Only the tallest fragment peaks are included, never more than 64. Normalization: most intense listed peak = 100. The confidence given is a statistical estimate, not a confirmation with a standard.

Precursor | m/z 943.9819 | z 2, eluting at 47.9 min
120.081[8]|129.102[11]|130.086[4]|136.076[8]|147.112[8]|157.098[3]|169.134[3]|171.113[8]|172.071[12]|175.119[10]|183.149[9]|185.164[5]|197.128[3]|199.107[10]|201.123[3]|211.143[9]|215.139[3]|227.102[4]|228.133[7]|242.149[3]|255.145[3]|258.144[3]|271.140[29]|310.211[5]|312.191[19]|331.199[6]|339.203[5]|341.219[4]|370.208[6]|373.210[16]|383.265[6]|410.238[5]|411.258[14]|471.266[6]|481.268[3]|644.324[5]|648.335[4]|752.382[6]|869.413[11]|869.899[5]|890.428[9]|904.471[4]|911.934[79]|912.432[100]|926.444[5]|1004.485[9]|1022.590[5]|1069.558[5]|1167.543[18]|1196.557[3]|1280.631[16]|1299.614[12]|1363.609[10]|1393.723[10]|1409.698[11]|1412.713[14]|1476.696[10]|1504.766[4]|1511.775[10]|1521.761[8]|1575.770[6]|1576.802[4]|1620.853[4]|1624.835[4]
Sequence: TPIVIDDDNELGLM[Oxidation]AVR
Conf.: very likely, 90%
Not ruled out: none in contention
Modifications: oxidation on M14; Elemental formula: C80H135N21O29S; Error: +2.0 ppm; Share of listed intensity explained: 17%; Bond coverage: 5 of 16; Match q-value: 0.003; Observed mass: 1885.949 Da
Fragment ions:
  171.11 a(2)
  175.12 y(1)
  199.11 b(2)
  312.19 b(3)
  383.27 a(4)
  411.26 b(4)
  1069.56 y(10)-CH4SO
  1299.61 y(12)-CH4SO
  1363.61 y(12)
  1476.70 y(13)
  1575.77 y(14)

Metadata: Source species: Arabidopsis thaliana. Digestion enzyme: trypsin. MS2 spectra: HCD, acquired on Orbitrap Exploris 480.